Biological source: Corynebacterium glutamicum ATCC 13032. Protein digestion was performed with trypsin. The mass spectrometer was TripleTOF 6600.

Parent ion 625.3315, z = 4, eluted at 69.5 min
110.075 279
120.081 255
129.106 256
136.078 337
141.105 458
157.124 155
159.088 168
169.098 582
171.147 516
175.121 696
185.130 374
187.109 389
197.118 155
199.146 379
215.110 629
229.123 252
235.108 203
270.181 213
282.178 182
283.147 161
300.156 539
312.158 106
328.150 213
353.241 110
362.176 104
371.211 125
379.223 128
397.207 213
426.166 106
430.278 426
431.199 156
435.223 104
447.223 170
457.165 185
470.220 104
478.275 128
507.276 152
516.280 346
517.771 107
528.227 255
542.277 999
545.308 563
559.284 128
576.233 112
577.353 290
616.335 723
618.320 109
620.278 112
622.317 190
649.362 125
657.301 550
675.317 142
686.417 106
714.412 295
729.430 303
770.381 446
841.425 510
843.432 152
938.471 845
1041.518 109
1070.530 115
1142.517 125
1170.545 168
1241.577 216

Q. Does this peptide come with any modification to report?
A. None.

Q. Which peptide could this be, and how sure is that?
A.
  VVAVHAHPDDEAITTGGVLADLAAR	99%

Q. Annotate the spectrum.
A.
m/z 110.075: immonium H
m/z 171.147: a2
m/z 175.121: y1
m/z 199.146: b2
m/z 270.181: b3
m/z 300.156: y6-17^2+
m/z 430.278: y4
m/z 545.308: y5
m/z 577.353: b6
m/z 616.335: y6
m/z 686.417: a7
m/z 714.412: b7
m/z 729.430: y7
m/z 1041.518: b10
m/z 1170.545: b11
m/z 1241.577: b12